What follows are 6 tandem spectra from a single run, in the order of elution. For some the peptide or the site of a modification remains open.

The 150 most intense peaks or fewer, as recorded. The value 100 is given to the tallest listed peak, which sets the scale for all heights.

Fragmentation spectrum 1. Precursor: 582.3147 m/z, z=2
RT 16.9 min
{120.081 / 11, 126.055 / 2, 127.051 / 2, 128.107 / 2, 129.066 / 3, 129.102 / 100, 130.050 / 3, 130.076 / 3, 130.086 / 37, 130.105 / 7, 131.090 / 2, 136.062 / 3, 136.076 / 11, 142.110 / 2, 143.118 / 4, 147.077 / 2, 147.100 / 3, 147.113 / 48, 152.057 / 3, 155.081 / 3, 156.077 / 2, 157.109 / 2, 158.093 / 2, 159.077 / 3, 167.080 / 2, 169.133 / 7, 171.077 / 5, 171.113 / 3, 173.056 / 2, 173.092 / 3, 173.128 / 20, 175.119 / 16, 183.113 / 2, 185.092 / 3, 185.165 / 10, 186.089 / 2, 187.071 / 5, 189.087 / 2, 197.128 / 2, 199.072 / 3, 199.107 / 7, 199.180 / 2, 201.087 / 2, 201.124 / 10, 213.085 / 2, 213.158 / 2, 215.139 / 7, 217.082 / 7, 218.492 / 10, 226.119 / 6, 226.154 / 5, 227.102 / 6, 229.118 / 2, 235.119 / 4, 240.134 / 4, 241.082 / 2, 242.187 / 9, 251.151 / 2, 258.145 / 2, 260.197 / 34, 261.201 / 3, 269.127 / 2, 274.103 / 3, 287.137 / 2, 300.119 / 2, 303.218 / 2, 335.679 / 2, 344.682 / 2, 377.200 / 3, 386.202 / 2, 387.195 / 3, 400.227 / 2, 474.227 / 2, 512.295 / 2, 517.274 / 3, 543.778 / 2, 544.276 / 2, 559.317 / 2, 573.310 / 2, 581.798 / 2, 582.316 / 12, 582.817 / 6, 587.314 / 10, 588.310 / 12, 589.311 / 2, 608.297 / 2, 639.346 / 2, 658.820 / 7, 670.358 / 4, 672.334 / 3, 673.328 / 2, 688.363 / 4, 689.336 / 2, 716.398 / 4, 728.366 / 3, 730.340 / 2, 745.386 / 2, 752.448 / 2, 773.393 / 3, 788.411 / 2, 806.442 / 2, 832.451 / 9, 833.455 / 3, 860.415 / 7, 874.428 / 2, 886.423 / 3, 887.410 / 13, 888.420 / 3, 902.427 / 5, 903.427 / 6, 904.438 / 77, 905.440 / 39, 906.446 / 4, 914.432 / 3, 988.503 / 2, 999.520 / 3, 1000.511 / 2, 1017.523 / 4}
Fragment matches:
147.113	y1 +K
260.197	y2 +L
387.195	b3 +RTE
474.227	b4 +S
587.314	b5 +L
688.363	b6 +T
344.682	b6²⁺
904.438	b8 +TD
1017.523	b9 +L
129.102	y1-H2O
130.086	y1-NH3
242.187	y2-H2O
670.358	b6-H2O
335.679	b6-H2O²⁺
386.202	b7-H2O²⁺
886.423	b8-H2O
887.410	b8-NH3
999.520	b9-H2O
559.317	a5
573.310	prec-H2O²⁺
582.316	prec²⁺
131.090	y1-NH3 13C
261.201	y2 13C
582.817	prec²⁺ 13C
888.420	b8-NH3 13C
905.440	b8 13C
906.446	b8 13C2
ID: RTESLTTDLK, 0.70
Measured neutral mass: 1162.615 Da
Probable second peptide in the scan: RQNLSEEGLKANVER, charge 3, m/z 581.64; its peaks: y1 175.119, b4 512.295, y4 517.274, y5 588.310, b6 728.366, b8 914.432

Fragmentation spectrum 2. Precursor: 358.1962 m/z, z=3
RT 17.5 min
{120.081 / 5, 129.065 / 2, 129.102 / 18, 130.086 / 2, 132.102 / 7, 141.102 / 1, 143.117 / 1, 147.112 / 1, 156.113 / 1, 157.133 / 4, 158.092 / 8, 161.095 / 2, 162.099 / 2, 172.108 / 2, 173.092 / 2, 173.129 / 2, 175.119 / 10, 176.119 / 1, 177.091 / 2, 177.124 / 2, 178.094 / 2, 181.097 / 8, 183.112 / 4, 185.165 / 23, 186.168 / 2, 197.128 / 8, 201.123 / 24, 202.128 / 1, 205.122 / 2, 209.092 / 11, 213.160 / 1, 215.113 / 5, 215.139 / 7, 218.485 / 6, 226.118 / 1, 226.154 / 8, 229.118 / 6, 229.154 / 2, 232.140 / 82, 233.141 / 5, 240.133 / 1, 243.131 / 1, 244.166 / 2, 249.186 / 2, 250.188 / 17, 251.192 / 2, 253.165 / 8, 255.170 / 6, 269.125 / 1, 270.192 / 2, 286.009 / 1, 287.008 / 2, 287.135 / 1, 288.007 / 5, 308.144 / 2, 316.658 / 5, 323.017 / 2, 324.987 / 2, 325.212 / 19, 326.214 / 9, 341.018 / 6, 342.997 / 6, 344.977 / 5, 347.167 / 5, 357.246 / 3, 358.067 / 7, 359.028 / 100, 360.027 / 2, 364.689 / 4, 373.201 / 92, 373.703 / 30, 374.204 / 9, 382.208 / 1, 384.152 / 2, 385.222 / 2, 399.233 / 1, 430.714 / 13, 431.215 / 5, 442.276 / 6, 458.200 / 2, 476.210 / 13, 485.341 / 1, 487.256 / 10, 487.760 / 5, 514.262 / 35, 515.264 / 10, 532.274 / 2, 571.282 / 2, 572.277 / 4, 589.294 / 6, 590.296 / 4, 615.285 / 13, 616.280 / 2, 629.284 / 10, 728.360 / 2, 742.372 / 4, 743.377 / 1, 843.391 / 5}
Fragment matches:
175.119	y1 +R
232.140	y2 +G
347.167	y3 +D
476.210	y4 +E
316.658	y5²⁺ +R
373.201	y6²⁺ +I
430.714	y7²⁺ +D
487.256	y8²⁺ +L
213.160	b2 +VL
158.092	y1-NH3
215.113	y2-NH3
458.200	y4-H2O
615.285	y5-NH3
308.144	y5-NH3²⁺
364.689	y6-NH3²⁺
843.391	y7-NH3
185.165	a2
201.123	internal-LD-CO
229.118	internal-LD
270.192	internal-IR
385.222	internal-DIR
399.233	internal-IRE
514.262	internal-DIRE
186.168	a2 13C
202.128	internal-LD-CO 13C
233.141	y2 13C
373.703	y6²⁺ 13C
374.204	y6²⁺ 13C2
431.215	y7²⁺ 13C
487.760	y8²⁺ 13C
515.264	internal-DIRE 13C
ID: VLDIREDGR, 0.99
Matched intensity: 53%
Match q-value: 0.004
Measured neutral mass: 1071.567 Da

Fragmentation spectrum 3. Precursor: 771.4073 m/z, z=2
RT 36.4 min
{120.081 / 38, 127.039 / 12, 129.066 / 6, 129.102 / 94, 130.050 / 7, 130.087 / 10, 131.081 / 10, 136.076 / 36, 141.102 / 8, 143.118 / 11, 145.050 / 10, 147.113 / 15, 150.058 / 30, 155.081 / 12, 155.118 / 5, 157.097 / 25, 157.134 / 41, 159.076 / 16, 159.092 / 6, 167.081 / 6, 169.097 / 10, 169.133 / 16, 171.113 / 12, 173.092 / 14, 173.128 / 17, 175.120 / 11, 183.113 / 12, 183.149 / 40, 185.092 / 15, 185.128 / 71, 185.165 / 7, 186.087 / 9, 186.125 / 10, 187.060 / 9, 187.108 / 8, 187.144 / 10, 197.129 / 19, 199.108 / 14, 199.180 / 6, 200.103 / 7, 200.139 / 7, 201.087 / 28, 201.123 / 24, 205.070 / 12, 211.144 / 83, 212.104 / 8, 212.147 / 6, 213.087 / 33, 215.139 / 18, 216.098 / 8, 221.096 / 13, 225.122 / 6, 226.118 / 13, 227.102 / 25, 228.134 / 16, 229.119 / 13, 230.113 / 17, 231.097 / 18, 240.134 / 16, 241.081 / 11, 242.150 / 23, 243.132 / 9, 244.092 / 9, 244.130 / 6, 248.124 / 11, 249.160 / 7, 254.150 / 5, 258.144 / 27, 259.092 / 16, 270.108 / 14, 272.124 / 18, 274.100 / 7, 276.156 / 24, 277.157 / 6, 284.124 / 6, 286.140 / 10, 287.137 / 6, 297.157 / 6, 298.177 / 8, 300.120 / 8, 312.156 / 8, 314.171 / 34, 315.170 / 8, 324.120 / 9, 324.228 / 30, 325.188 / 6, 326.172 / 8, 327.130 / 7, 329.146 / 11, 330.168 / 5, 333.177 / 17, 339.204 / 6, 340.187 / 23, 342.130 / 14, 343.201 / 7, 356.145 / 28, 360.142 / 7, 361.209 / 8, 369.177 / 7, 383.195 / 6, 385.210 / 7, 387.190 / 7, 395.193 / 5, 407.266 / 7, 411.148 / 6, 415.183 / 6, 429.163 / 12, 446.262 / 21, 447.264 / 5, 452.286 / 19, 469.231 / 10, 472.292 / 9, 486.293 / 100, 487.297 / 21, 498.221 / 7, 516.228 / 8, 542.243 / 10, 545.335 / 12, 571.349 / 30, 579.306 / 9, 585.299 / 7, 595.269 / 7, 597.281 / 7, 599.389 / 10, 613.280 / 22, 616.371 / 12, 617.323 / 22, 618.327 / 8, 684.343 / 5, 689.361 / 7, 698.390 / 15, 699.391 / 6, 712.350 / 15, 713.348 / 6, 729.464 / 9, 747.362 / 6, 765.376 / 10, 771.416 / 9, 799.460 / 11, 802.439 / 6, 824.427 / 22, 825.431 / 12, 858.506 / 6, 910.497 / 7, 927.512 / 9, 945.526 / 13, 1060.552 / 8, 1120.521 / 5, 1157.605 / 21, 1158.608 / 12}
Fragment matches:
147.113	y1 +K
276.156	y2 +E
486.293	y4 +PI
799.460	y7 +AEI
927.512	y8 +Q
157.097	b2 +GV
286.140	b3 +E
415.183	b4 +E
516.228	b5 +T
130.087	y1-NH3
910.497	y8-NH3
498.221	b5-H2O
597.281	b6-H2O
129.102	a2
258.144	a3
387.190	a4
277.157	y2 13C
487.297	y4 13C
ID: GVEETVQAEIPIEK, 0.90
Matched intensity: 18%
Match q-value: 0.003
Measured neutral mass: 1540.800 Da

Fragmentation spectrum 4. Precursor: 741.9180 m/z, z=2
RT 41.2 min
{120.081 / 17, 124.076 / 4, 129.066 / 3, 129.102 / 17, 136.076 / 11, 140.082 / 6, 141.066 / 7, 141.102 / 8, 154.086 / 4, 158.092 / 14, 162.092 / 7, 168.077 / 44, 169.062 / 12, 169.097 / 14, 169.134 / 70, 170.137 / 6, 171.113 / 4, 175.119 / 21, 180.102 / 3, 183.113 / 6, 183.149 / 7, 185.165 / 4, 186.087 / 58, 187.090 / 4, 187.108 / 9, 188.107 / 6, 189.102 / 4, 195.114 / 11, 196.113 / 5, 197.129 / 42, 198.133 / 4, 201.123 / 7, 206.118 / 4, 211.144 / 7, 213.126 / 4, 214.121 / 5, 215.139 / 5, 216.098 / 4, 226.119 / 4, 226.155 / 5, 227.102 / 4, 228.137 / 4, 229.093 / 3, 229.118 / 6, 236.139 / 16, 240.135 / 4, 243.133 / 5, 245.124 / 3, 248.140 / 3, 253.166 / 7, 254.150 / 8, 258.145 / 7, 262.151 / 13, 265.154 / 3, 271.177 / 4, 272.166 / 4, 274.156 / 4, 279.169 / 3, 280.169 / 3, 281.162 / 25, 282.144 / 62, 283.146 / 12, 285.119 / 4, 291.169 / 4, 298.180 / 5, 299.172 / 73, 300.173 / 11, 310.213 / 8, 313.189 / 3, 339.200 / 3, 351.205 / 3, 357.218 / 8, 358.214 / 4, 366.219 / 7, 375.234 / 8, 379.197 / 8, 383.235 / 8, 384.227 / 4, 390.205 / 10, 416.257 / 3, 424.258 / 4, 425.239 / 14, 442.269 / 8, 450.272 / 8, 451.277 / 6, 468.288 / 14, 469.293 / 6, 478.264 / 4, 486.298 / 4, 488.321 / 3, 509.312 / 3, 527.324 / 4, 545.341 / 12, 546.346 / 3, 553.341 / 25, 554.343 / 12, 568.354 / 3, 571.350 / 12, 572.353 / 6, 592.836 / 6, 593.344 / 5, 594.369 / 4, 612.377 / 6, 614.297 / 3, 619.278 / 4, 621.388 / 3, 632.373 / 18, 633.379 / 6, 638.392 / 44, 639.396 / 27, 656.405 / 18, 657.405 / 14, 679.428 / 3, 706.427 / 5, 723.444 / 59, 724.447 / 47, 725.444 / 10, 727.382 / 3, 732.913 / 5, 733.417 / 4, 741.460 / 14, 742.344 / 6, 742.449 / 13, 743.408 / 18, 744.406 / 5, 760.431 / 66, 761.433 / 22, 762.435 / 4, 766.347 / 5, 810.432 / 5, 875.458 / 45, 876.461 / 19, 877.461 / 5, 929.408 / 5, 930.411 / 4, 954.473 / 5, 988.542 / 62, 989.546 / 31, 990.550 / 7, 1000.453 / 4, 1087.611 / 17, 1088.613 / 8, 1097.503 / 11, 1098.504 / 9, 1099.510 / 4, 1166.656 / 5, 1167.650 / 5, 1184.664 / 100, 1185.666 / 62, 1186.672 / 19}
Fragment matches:
175.119	y1 +R
262.151	y2 +S
375.234	y3 +I
488.321	y4 +L
545.341	y5 +G
632.373	y6 +S
760.431	y7 +Q
875.458	y8 +D
988.542	y9 +L
1087.611	y10 +V
1184.664	y11 +P
592.836	y11²⁺
186.087	b2 +QG
299.172	b3 +L
245.124	y2-NH3
1166.656	y11-H2O
168.077	b2-H2O
169.062	b2-NH3
281.162	b3-H2O
282.144	b3-NH3
379.197	b4-NH3
478.264	b5-NH3
158.092	a2
271.177	a3
732.913	prec-H2O²⁺
169.134	internal-PV-CO
171.113	internal-GL
183.113	internal-IS-H2O
183.149	internal-LP-CO
197.129	internal-PV
201.123	internal-IS
211.144	internal-LP
216.098	internal-QS
229.118	internal-LD
240.135	internal-SGL-H2O
258.145	internal-SGL
310.213	internal-LPV
425.239	internal-PVLD
170.137	internal-PV-CO 13C
187.090	b2 13C
198.133	internal-PV 13C
283.146	b3-NH3 13C
300.173	b3 13C
546.346	y5 13C
633.379	y6 13C
733.417	prec-H2O²⁺ 13C
761.433	y7 13C
762.435	y7 13C2
876.461	y8 13C
877.461	y8 13C2
989.546	y9 13C
990.550	y9 13C2
1088.613	y10 13C
1167.650	y11-H2O 13C
1185.666	y11 13C
1186.672	y11 13C2
ID: QGLPVLDQSGLISR, 0.99
Matched intensity: 59%
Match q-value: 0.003
Measured neutral mass: 1481.821 Da

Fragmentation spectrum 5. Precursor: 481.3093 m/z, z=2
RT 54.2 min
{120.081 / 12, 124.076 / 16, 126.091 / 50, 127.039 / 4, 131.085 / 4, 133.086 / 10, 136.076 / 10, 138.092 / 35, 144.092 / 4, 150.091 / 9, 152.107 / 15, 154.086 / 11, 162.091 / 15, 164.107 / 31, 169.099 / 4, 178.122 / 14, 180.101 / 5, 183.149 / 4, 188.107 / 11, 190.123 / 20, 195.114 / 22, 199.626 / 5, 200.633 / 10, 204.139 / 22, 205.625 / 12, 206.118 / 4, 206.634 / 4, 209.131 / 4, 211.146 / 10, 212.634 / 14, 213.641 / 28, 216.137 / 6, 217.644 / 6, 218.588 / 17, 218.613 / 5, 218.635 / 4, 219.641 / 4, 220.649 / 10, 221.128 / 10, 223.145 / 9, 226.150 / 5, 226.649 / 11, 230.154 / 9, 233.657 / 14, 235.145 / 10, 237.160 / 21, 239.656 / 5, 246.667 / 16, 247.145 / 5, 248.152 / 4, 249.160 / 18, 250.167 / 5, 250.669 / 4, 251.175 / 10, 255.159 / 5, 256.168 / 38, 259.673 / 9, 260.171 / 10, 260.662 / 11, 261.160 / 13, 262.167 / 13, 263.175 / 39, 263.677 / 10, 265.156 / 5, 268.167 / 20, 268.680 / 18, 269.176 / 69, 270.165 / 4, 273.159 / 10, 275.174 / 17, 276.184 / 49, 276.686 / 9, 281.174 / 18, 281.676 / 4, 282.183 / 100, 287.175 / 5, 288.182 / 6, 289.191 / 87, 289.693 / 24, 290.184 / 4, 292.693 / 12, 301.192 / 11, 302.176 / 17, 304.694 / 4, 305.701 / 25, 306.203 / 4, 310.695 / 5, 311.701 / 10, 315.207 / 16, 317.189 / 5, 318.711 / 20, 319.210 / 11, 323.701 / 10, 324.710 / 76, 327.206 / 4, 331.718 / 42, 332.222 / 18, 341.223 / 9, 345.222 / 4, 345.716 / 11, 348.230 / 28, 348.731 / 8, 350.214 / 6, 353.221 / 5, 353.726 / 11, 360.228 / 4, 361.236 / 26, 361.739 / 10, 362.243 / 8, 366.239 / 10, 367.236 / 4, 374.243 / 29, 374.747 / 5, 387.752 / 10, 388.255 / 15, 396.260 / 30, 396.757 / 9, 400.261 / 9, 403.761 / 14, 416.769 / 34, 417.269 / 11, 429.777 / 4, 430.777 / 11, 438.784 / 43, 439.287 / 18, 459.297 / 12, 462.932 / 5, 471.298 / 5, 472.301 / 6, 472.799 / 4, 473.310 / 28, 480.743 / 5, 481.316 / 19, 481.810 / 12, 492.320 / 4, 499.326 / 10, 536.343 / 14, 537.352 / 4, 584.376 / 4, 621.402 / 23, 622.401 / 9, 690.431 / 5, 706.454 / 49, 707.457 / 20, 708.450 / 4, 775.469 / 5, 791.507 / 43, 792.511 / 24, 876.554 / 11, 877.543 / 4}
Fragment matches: no assignments
ID: none found
Measured neutral mass: 960.604 Da

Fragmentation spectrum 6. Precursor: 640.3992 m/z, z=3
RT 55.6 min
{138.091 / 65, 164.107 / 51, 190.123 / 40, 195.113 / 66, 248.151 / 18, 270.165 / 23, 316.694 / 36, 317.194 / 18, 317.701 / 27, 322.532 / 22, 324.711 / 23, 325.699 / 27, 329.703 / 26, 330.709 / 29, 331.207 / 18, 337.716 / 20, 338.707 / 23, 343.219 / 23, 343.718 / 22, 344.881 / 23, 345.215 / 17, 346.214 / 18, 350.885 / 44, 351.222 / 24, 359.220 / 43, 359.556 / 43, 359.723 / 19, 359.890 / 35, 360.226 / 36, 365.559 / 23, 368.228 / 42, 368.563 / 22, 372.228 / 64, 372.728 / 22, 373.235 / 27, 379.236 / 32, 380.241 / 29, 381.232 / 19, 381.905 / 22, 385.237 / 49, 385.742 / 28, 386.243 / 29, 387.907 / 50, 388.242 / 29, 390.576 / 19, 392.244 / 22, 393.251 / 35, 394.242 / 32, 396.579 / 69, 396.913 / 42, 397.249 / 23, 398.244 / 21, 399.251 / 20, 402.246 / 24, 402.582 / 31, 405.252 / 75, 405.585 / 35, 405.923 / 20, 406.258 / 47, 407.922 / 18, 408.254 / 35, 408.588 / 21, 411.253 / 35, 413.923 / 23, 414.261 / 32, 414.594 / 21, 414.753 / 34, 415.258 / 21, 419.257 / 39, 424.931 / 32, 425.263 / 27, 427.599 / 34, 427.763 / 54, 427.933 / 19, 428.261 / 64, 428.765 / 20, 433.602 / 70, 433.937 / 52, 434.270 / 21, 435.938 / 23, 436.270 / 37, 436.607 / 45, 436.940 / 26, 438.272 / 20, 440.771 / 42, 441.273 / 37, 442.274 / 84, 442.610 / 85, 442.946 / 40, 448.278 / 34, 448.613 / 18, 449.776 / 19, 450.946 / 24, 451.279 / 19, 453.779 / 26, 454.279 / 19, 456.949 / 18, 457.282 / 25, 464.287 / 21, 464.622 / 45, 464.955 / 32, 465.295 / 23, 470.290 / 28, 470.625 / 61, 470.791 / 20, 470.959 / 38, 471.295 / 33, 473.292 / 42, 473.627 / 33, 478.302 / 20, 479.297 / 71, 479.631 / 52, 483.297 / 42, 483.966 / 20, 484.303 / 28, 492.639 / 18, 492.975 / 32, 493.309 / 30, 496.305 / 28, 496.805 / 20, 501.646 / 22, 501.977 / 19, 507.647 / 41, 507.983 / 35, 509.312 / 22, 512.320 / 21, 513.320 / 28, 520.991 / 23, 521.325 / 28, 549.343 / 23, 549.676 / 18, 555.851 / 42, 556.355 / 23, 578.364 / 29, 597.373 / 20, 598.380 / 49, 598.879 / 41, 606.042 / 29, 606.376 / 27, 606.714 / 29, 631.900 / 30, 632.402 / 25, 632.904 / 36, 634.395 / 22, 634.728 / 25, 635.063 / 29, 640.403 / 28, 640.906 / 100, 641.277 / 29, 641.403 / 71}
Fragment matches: no assignments
ID: unassigned
Measured neutral mass: 1918.176 Da

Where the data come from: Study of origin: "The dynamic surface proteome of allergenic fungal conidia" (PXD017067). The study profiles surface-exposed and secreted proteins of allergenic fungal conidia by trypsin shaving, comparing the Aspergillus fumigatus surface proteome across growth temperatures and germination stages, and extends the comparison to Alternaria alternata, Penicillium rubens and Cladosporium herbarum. Conditions of this sample: organism: Alternaria alternata; material: resting conidia. Protein cleavage by trypsin. Analysis was carried out on Q Exactive.